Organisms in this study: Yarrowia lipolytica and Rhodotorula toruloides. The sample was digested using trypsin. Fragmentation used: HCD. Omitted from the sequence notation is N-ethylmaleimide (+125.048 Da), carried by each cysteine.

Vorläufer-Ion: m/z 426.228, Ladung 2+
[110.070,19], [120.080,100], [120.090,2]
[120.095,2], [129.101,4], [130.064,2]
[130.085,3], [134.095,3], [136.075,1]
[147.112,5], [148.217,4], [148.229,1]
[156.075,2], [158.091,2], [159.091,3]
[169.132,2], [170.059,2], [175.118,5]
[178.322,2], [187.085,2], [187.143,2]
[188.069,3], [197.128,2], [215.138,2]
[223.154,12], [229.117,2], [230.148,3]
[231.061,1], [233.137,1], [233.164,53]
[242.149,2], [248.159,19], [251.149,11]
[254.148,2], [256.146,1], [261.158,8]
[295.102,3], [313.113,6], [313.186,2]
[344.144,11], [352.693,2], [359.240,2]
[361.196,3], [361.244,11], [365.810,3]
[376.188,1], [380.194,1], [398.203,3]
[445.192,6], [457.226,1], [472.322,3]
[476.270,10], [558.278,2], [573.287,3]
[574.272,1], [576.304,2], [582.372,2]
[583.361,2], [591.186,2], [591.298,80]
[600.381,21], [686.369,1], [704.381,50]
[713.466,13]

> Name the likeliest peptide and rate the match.
FLDDLTK (near certain)

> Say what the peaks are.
{"147.112": "y1", "248.159": "y2", "361.244": "y3", "476.270": "y4", "591.298": "y5", "704.381": "y6", "352.693": "y6++", "261.158": "b2", "376.188": "b3", "129.101": "y1-H2O", "130.085": "y1-NH3", "230.148": "y2-H2O", "573.287": "y5-H2O", "574.272": "y5-NH3", "686.369": "y6-H2O", "233.164": "a2", "187.143": "internal-LT-CO", "197.128": "internal-LT-H2O", "215.138": "internal-LT", "229.117": "internal-LD", "231.061": "internal-DD", "344.144": "internal-LDD", "445.192": "internal-DDLT", "457.226": "internal-LDDL", "120.080": "imm(F)"}